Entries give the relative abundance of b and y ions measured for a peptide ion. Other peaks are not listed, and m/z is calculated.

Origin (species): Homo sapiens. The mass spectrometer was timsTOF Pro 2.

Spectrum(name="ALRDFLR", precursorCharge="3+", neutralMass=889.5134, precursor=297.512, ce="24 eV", ms2=[(288.20, 49, "y2"), (341.23, 48, "b3"), (353.70, 81, "y5²⁺"), (410.25, 87, "y6²⁺"), (435.27, 100, "y3"), (456.26, 6, "b4"), (550.30, 61, "y4"), (603.32, 49, "b5")])

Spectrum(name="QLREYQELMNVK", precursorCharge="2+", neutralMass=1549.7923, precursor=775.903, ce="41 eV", ms2=[(246.18, 100, "y2"), (360.22, 62, "y3"), (491.26, 63, "y4"), (527.29, 73, "b4"), (604.35, 55, "y5"), (690.36, 88, "b5"), (733.39, 59, "y6"), (818.42, 45, "b6"), (947.46, 64, "b7"), (1060.54, 21, "b8"), (1153.56, 62, "y9"), (1191.58, 36, "b9"), (1305.63, 50, "b10")])

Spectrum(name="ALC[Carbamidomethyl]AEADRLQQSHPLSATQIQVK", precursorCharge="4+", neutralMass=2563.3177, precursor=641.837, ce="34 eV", ms2=[(246.18, 62, "y2"), (345.16, 54, "b3"), (416.20, 50, "b4"), (487.32, 52, "y4"), (542.82, 79, "y10²⁺"), (611.35, 53, "y11²⁺"), (615.38, 71, "y5"), (716.43, 56, "y6"), (782.93, 47, "y14²⁺"), (787.47, 44, "y7"), (839.47, 39, "y15²⁺"), (874.50, 83, "y8"), (975.48, 33, "b18²⁺"), (987.58, 15, "y9"), (1084.64, 100, "y10"), (1128.55, 22, "b10"), (1343.64, 39, "b12")])

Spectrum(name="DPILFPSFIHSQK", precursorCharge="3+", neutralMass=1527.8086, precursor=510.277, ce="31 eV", ms2=[(326.17, 28, "b3"), (362.20, 46, "y3"), (423.73, 28, "y7²⁺"), (439.26, 58, "b4"), (472.25, 59, "y8²⁺"), (499.26, 67, "y4"), (545.79, 61, "y9²⁺"), (584.31, 3, "b10²⁺"), (586.32, 26, "b5"), (612.35, 34, "y5"), (759.41, 36, "y6"), (770.41, 13, "b7"), (846.45, 23, "y7"), (943.50, 100, "y8"), (1090.57, 4, "y9")])

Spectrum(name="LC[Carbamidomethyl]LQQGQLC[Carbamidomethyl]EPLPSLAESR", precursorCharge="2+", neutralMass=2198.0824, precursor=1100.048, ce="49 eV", ms2=[(262.15, 46, "y2"), (274.12, 31, "b2"), (387.21, 35, "b3"), (391.19, 41, "y3"), (462.23, 93, "y4"), (515.26, 49, "b4"), (575.31, 33, "y5"), (643.32, 47, "b5"), (662.35, 21, "y6"), (700.34, 42, "b6"), (759.40, 40, "y7"), (828.40, 16, "b7"), (872.48, 30, "y8"), (941.49, 55, "b8"), (969.54, 100, "y9"), (1098.58, 36, "y10"), (1101.52, 18, "b9"), (1230.56, 24, "b10"), (1258.61, 50, "y11"), (1327.61, 29, "b11"), (1371.69, 19, "y12"), (1440.70, 4, "b12"), (1556.77, 26, "y14"), (1684.83, 14, "y15")])

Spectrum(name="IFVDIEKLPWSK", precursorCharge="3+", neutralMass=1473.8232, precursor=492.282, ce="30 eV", ms2=[(261.16, 61, "b2"), (379.73, 76, "y6²⁺"), (420.22, 58, "y3"), (500.79, 59, "y8²⁺"), (517.28, 88, "y4"), (558.31, 64, "y9²⁺"), (607.84, 100, "y10²⁺"), (621.35, 78, "b10²⁺"), (630.36, 85, "y5"), (681.38, 90, "y11²⁺"), (758.46, 41, "y6"), (845.48, 43, "b7"), (887.50, 72, "y7"), (1000.58, 59, "y8"), (1115.61, 49, "y9"), (1214.68, 69, "y10")])

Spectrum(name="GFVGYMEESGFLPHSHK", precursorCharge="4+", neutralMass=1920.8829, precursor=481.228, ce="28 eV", ms2=[(371.20, 59, "y3"), (505.26, 100, "y9²⁺"), (508.26, 92, "y4"), (524.25, 23, "b5"), (569.79, 76, "y10²⁺"), (605.32, 92, "y5"), (718.40, 30, "y6"), (865.47, 57, "y7"), (922.49, 29, "y8"), (1009.52, 47, "y9"), (1138.56, 57, "y10")])

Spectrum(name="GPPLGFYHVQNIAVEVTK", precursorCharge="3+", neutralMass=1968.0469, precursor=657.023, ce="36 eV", ms2=[(252.13, 27, "b3"), (347.23, 20, "y3"), (365.22, 42, "b4"), (476.27, 53, "y4"), (501.28, 47, "y9²⁺"), (569.31, 29, "b6"), (575.34, 41, "y5"), (619.35, 56, "y11²⁺"), (646.38, 37, "y6"), (662.35, 29, "b12²⁺"), (697.86, 49, "b13²⁺"), (700.88, 24, "y12²⁺"), (759.46, 48, "y7"), (774.41, 36, "y13²⁺"), (802.93, 57, "y14²⁺"), (859.47, 51, "y15²⁺"), (869.43, 24, "b8"), (873.50, 12, "y8"), (907.99, 100, "y16²⁺"), (1001.56, 28, "y9"), (1100.63, 14, "y10"), (1237.69, 13, "y11"), (1400.75, 15, "y12"), (1604.84, 26, "y14")])

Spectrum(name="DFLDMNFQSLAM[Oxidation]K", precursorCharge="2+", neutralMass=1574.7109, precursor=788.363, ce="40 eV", ms2=[(263.10, 30, "b2"), (365.19, 58, "y3"), (478.27, 40, "y4"), (491.21, 54, "b4"), (565.30, 32, "y5"), (622.25, 65, "b5"), (693.36, 31, "y6"), (954.47, 30, "y8"), (1200.54, 100, "y10")])

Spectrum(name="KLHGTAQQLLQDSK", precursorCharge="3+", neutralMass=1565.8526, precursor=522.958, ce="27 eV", ms2=[(349.17, 36, "y3"), (432.74, 79, "b8²⁺"), (477.23, 100, "y4"), (489.28, 32, "b9²⁺"), (590.31, 23, "y5"), (608.35, 28, "b6"), (703.40, 42, "y6"), (736.41, 23, "b7"), (831.46, 50, "y7"), (864.47, 26, "b8"), (959.52, 20, "y8")])